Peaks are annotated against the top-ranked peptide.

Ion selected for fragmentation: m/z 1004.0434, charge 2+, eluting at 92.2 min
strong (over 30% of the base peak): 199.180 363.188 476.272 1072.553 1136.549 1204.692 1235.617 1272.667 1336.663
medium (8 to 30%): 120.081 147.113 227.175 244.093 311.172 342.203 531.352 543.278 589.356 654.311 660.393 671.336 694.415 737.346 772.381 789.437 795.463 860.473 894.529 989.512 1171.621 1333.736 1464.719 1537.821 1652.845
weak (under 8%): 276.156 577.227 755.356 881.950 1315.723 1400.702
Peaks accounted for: 147.113 -> y1 +K | 531.352 -> y5 | 694.415 -> y6 +Y | 795.463 -> y7 +T | 894.529 -> y8 +V | 1204.692 -> y11 +PNV | 1333.736 -> y12 +E | 1537.821 -> y14 +GF | 1652.845 -> y15 +D | 227.175 -> b2 +LI | 1315.723 -> y12-H2O | 881.950 -> y16-H2O²⁺ | 199.180 -> a2 | 311.172 -> internal PNV | 120.081 -> imm F
Candidate sequences: {"LIQDGFEPNVVTYGTILK": 0.99}
Modifications: none
Elemental formula: C93H147N21O28
Calculated mass: 2006.0724 Da
Mass error: -0.1 ppm
Explained intensity: 35%
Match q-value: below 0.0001
From protein: Pentatricopeptide repeat-containing protein (KIW84_066295, A0A9D5A8F1)
Protein positions: 446-463
Neutral mass: 2006.072 Da
Stretches of unproven order: G5-F6, P8-V10, G14-L17

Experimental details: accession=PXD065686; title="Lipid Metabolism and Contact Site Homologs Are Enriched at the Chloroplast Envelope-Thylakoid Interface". The analysed material came from Lathyrus oleraceus. The sample: material: chloroplast membrane fraction; extract: sucrose gradient membrane fraction, in-gel tryptic digest. The proteins underwent trypsin digestion. Mass spectrometer: Orbitrap Eclipse.